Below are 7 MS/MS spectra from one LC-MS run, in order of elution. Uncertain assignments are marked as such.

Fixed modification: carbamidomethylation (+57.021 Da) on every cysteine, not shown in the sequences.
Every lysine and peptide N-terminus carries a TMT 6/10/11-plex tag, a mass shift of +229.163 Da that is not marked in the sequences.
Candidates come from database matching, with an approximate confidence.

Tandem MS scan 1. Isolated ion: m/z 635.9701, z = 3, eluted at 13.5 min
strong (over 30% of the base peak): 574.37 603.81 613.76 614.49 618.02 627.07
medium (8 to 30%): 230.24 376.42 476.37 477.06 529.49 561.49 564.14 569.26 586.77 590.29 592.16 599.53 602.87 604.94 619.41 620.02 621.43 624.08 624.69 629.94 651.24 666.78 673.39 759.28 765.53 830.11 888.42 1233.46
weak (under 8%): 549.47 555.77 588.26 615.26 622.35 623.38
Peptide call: none found

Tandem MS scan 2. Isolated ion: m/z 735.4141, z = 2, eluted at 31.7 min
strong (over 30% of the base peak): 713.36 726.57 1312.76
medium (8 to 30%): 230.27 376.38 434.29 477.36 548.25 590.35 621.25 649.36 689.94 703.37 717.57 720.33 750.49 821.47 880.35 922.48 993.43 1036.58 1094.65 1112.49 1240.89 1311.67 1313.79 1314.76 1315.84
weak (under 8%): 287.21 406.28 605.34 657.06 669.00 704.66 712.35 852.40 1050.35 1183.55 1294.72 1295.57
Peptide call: GFNTACLTK
ID confidence: 0.99
Next best: none
Share of listed intensity explained: 57%
Assigned peaks: 726.57: prec-H2O 2+, 821.47: y5, 376.38: y1, 750.49: y4, 477.36: y2, 649.36: b4, 1036.58: y7, 720.33: b5, 548.25: b3, 880.35: b6, 1094.65: b8, 993.43: b7, 922.48: y6, 590.35: y3, 434.29: b2, 703.37: b5-NH3, 1183.55: y8, 406.28: a2, 287.21: b1, 852.40: a6

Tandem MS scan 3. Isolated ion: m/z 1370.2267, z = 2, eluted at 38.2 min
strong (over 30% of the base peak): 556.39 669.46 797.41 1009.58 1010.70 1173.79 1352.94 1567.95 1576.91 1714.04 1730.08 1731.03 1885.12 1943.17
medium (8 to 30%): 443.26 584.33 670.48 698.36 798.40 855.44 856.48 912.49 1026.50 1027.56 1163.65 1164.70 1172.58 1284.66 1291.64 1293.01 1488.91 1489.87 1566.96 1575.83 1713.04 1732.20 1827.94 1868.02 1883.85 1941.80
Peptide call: NVIIWGNHSSTQYPDVNHAK picked at isotope +1
ID confidence: 0.98
Next best: none
Share of listed intensity explained: 55%
Assigned peaks: 1009.58: y7, 797.41: y5, 669.46: b4, 1010.70: y7 13C, 556.39: b3, 1730.08: b13, 1714.04: y13 13C, 798.40: y5 13C, 1713.04: y13, 1172.58: y8, 1883.85: y15, 855.44: b5, 1575.83: y12, 1941.80: b15, 670.48: b4 13C, 1566.96: b12, 443.26: b2, 698.36: y4, 1488.91: y11, 1163.65: b8, 912.49: y6 or b6, 1489.87: y11 13C, 584.33: y3, 856.48: b5 13C, 1026.50: b7

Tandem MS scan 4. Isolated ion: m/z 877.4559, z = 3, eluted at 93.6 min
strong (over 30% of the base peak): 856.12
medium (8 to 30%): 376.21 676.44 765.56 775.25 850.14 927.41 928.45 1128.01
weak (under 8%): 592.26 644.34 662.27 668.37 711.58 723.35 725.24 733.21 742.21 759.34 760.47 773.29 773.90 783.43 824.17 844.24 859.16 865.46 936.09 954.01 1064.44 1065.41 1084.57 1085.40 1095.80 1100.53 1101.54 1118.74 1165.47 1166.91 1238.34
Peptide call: IM[Oxidation]GLDLPDGGHLTHGFMTDK picked at isotope +1
ID confidence: 0.80
Next best: IMGLDLP[Oxidation]DGGHLTHGFMTDK picked at isotope +1, 0.05
The fragments leave the site open.
Assigned peaks (best match): 765.56: y12 2+, 928.45: y15 2+, 775.25: b5, 927.41: y6, 1128.01: b19 2+, 676.44: b11 2+, 376.21: y1, 1100.53: b8, 1064.44: y7, 1065.41: y7 13C, 1165.47: y8, 723.35: y4, 954.01: b16 2+, 783.43: b13 2+, 1101.54: b8 13C, 592.26: y3

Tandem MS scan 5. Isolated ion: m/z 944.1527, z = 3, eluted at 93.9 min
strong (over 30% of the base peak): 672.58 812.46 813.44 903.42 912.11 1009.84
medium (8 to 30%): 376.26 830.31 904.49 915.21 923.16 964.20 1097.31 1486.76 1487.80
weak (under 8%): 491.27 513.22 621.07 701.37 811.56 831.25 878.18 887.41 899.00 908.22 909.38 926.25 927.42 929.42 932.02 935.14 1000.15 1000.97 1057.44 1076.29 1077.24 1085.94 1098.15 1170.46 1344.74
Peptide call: VEYAYSDNSLDPGLFVESTHK picked at isotope +1
ID confidence: 0.90
Next best: none
Share of listed intensity explained: 19%
Assigned peaks: 672.58: y10 2+, 1486.76: b11, 830.31: y5, 376.26: y1, 513.22: y2, 929.42: y6, 831.25: y5 13C, 701.37: y4, 1057.44: b7, 621.07: b3

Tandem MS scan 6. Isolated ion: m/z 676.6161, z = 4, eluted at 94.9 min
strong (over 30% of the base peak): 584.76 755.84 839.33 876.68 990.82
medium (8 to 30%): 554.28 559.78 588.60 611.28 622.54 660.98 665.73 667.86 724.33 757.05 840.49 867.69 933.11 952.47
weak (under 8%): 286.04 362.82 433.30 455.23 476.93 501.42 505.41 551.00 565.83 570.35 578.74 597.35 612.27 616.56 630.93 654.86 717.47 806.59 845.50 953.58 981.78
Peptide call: GPAVGIDLGT[Dehydrated]TYSCVGVFQHGK
ID confidence: 0.60
Next best: GPAVGIDLGTT[Dehydrated]YSCVGVFQHGK, 0.25
The fragments leave the site open.
Assigned peaks (best match): 876.68: y14 2+, 755.84: y11 2+, 839.33: b7, 584.76: y14 3+, 990.82: y16 2+, 622.54: y15 3+, 611.28: b5, 660.98: y16 3+, 933.11: y15 2+, 554.28: b4, 840.49: b7 13C, 724.33: b6, 952.47: b8, 433.30: y2, 455.23: b3, 597.35: b11 2+, 612.27: b5 13C, 570.35: y3, 630.93: y9 2+, 501.42: y7 2+, 953.58: b8 13C, 845.50: y5

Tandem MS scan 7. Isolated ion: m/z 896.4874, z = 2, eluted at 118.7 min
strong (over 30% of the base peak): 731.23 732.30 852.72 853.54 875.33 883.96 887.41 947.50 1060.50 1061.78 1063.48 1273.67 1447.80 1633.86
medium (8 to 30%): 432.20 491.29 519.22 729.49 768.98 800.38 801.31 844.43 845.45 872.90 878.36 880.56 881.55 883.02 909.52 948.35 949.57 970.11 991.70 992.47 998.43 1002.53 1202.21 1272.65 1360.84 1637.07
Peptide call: DSSPLAFIPFSAGPR picked at isotope +1
ID confidence: 0.90
Next best: none
Share of listed intensity explained: 30%
Assigned peaks: 731.23: y7, 1060.50: b8, 887.41: prec-H2O 2+, 947.50: b7, 1272.65: y12, 800.38: b6, 519.22: b3, 432.20: b2, 729.49: b5, 844.43: y8, 491.29: a3, 991.70: y9

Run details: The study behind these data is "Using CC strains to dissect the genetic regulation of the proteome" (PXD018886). Organism: Mus musculus. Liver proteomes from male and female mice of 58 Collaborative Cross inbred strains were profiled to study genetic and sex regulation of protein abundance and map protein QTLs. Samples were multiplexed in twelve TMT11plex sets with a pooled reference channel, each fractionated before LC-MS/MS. Liver lysed in urea/EPPS, reduced, alkylated, Lys-C/trypsin digested, TMT11plex labelled with pooled reference channel, basic pH reversed-phase fractionation (12 of 24 fractions), nanoLC on Accucore C18, Orbitrap Fusion Lumos SPS-MS3. Recorded for this sample: material: liver; strain: Collaborative Cross inbred strains (mixed); mixed: 10 Collaborative Cross mice of both sexes plus pooled reference channel. Protease for the digest: trypsin. The measurements used Orbitrap Fusion Lumos as the mass spectrometer and CID for fragmentation. Fragment masses are of low resolution, good to about 0.5 m/z.